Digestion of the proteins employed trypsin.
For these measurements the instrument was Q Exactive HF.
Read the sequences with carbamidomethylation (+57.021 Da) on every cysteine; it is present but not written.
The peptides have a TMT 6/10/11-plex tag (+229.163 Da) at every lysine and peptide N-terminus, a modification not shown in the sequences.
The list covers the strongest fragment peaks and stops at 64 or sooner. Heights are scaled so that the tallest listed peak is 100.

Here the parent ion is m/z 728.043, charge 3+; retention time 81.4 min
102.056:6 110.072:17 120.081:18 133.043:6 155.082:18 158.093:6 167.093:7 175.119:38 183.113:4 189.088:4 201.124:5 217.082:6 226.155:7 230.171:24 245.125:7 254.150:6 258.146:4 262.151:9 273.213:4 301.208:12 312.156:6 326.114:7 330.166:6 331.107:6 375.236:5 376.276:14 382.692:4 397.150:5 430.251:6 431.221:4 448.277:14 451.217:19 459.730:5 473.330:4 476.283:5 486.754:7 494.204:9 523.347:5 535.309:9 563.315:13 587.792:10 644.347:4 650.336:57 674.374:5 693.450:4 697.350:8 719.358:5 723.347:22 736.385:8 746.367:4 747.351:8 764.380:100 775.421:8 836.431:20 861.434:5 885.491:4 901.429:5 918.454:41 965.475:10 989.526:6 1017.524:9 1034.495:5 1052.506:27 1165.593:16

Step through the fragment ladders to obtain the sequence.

The neutral mass calculated from the precursor m/z 728.043 and charge 3+ is 2181.107 Da.

Here is the y series, read from the C-terminus and starting from water plus a proton (19.018):
y1 175.119: +156.101 = R
y2 262.151: +87.032 = S
y3 375.236: +113.085 = L/I
y4 476.283: +101.047 = T
y5 563.315: +87.032 = S
y6 723.347: +160.032 = C(+57.02)
y7 836.431: +113.084 = L/I
y8 965.475: +129.044 = E
y9 1052.506: +87.031 = S
y10 1165.593: +113.087 = L/I
Whole peptide (MH+) minus the last y ion: 1016.52 = unidentified residues

Start at 1.007 (a proton) and follow the b series from the N-terminus:
b1 301.208: +300.201 = A with the terminal +229.16
b2 448.277: +147.069 = F
b3 535.309: +87.032 = S
b4 650.336: +115.027 = D
b5 764.380: +114.044 = N
b6 861.434: +97.054 = P
b7 918.454: +57.020 = G
b8 1017.524: +99.070 = V

Match: AFSDNPGVLSELCSTLSR, calculated mass 2181.094 Da. The masses do not tell L from I, so that choice is not read from the ladders.

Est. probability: 99%
Fragment assignments: Imm-E = 102.06, Imm-F = 120.08, Imm-C(cam) = 133.04, internal PG = 155.08, y1-NH3 = 158.09, y1 = 175.12, internal LS-H2O = 183.11, internal ST = 189.09, internal LS = 201.12, internal SE = 217.08, cleaved tag = 230.17, y2-NH3 = 245.13, internal PGV = 254.15, y2 = 262.15, a1 = 273.21, b1 = 301.21, internal LSE-H2O = 312.16, internal LSE = 330.17, y3 = 375.24, b2 = 448.28, y4 = 476.28, b3 = 535.31, y5 = 563.32, b4 = 650.34, y6 = 723.35, a5 = 736.39, b5-H2O = 746.37, b5-NH3 = 747.35, b5 = 764.38, y7 = 836.43, b6 = 861.43, b7-NH3 = 901.43, b7 = 918.45, y8 = 965.48, a8 = 989.53, b8 = 1017.52, y9-H2O = 1034.50, y9 = 1052.51, y10 = 1165.59